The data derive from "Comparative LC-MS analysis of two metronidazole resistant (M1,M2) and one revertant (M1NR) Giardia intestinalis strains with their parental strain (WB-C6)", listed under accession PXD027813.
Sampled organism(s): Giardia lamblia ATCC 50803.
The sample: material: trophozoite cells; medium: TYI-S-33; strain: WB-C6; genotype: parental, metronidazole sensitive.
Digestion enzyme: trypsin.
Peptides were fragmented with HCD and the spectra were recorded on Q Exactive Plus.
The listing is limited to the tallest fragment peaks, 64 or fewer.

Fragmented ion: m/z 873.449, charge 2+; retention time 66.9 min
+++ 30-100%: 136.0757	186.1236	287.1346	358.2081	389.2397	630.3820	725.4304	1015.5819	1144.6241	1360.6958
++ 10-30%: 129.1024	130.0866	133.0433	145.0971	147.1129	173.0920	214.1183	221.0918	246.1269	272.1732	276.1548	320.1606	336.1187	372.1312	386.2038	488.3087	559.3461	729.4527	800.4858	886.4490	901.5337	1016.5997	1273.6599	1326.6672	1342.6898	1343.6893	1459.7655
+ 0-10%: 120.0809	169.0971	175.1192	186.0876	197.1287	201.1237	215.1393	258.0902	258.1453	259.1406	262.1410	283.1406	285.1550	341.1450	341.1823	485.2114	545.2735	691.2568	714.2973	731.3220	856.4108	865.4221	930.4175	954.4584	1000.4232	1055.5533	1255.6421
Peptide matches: {"TANVSEENTAVAAVLEK": "99%"}
PTMs: none
Elemental formula: C73H124N20O29
Share of listed intensity explained: 67%
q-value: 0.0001
Protein match: Long chain fatty acid CoA ligase (GL50803_00113892, A8B690)
Residues: 254-270
Protein's organism: Giardia intestinalis
Neutral mass: 1744.883 Da
Interpreted peaks: y1 at 147.1129, y2 at 276.1548, y3 at 389.2397, y4 at 488.3087, y5 at 559.3461, y6 at 630.3820, y7 at 729.4527, y8 at 800.4858, y9 at 901.5337, y10 at 1015.5819, y11 at 1144.6241, y12 at 1273.6599, y13 at 1360.6958, y14 at 1459.7655, b2 at 173.0920, b3 at 287.1346, b4 at 386.2038, b7 at 731.3220, y1-H2O at 129.1024, y1-NH3 at 130.0866, y2-H2O at 258.1453, y12-H2O at 1255.6421, y13-H2O at 1342.6898, b7-NH3 at 714.2973, b10-NH3 at 1000.4232, a2 at 145.0971, a3 at 259.1406, a4 at 358.2081, internal-AN at 186.0876, internal-NV-CO at 186.1236, internal-NV at 214.1183, internal-ANV at 285.1550, y13-H2O 13C at 1343.6893